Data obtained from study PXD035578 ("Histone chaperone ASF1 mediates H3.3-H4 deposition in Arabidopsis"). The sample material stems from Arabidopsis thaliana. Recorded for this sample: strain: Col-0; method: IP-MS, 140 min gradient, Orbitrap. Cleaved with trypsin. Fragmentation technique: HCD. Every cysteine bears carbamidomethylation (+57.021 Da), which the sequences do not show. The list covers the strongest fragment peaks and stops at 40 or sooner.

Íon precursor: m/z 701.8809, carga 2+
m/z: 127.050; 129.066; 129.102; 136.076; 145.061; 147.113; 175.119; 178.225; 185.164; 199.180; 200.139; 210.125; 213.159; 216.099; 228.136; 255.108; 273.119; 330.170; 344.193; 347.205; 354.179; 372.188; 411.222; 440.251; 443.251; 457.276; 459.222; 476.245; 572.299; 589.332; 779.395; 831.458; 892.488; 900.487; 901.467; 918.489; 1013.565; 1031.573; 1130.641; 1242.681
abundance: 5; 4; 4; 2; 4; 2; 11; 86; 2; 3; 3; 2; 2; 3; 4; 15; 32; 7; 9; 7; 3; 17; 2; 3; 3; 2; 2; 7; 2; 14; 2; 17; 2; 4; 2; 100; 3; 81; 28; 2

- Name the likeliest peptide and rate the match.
  GSQVISEIIETAR (99%)

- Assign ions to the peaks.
  127.050 -> b(2)-H2O, 145.061 -> b(2), 175.119 -> y(1), 185.164 -> internal VI-CO, 200.139 -> internal QV-CO, 213.159 -> internal VI, 216.099 -> internal SQ, 228.136 -> internal QV, 255.108 -> b(3)-H2O, 273.119 -> b(3), 344.193 -> a(4), 347.205 -> y(3), 354.179 -> b(4)-H2O, 372.188 -> b(4), 443.251 -> internal ISEI, 459.222 -> y(4)-NH3, 476.245 -> y(4), 572.299 -> b(6), 589.332 -> y(5), 831.458 -> y(7), 900.487 -> y(8)-H2O, 901.467 -> y(8)-NH3, 918.489 -> y(8), 1013.565 -> y(9)-H2O, 1031.573 -> y(9), 1130.641 -> y(10)

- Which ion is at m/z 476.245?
  The peak at m/z 476.245 is y(4): the last 4 residues (ETAR), charge 1+.